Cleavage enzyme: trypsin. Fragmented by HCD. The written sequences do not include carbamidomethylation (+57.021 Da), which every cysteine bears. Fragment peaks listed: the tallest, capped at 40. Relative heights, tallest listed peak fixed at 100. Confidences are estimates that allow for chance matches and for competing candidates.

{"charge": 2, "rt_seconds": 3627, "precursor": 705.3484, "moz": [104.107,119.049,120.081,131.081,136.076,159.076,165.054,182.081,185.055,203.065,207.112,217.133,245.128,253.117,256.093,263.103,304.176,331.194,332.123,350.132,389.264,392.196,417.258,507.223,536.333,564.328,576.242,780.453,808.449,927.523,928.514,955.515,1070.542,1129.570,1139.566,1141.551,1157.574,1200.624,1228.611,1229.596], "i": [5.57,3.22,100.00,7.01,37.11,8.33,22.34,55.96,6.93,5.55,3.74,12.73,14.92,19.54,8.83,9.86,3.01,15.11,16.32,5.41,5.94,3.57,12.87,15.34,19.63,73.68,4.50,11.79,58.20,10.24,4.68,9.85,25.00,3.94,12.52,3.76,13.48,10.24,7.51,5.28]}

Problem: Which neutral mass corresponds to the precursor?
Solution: Using (m/z − 1.00728) × 2, the mass is 1408.682 Da.

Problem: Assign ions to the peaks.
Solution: 182.08: y1+ | 253.12: y2+ | 304.18: b2+ | 417.26: b3+ | 564.33: b4+ | 331.19: b5++ | 808.45: b6+ | 955.52: b7+ | 1070.54: b8+ | 1157.57: b9+ | 1228.61: b10+ | 1139.57: b9-H2O+ | 389.26: a3+ | 536.33: a4+ | 780.45: a6+ | 927.52: a7+ | 1200.62: a10+ | 131.08: internal SA-CO | 159.08: internal SA | 185.06: internal DS-H2O | 203.07: internal DS | 217.13: internal FP-CO | 245.13: internal FP | 263.10: internal FD | 332.12: internal FDS-H2O | 350.13: internal FDS | 392.20: internal FPF | 507.22: internal PFFD | 120.08: imm F | 136.08: imm Y

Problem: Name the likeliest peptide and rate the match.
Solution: RFLFPFFDSAY (confidence 99%)

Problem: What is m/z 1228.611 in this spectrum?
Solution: You are looking at b10+ at m/z 1228.611, which corresponds to the first 10 residues (RFLFPFFDSA), charge 1+.

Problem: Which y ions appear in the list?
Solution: y1 and y2.